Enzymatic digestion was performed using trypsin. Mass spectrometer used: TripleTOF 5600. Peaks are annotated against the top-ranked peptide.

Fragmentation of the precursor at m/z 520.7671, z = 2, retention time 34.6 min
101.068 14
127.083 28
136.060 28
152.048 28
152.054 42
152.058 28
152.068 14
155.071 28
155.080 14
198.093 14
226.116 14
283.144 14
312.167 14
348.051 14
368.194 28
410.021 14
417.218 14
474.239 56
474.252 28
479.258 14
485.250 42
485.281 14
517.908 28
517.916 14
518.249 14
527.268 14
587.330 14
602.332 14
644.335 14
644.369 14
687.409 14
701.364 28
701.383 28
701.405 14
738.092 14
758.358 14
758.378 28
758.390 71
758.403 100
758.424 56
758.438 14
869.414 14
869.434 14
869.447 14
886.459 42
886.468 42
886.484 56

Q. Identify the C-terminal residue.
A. Arginine (R).

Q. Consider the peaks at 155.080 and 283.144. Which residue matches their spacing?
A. Difference 128.064, in line with glutamine (Q) (residue mass 128.059).

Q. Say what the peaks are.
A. [(417.218, "y5"), (474.239, "y6 +G"), (587.330, "y7 +L"), (644.335, "y8 +G"), (701.364, "y9 +G"), (758.390, "y10 +G"), (886.459, "y11 +Q"), (155.080, "b2 +GP"), (283.144, "b3 +Q"), (869.414, "y11-NH3")]

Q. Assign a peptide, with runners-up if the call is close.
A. GPQGGGLGGGAGR
Chance of being right: 99%

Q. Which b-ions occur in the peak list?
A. b2 and b3.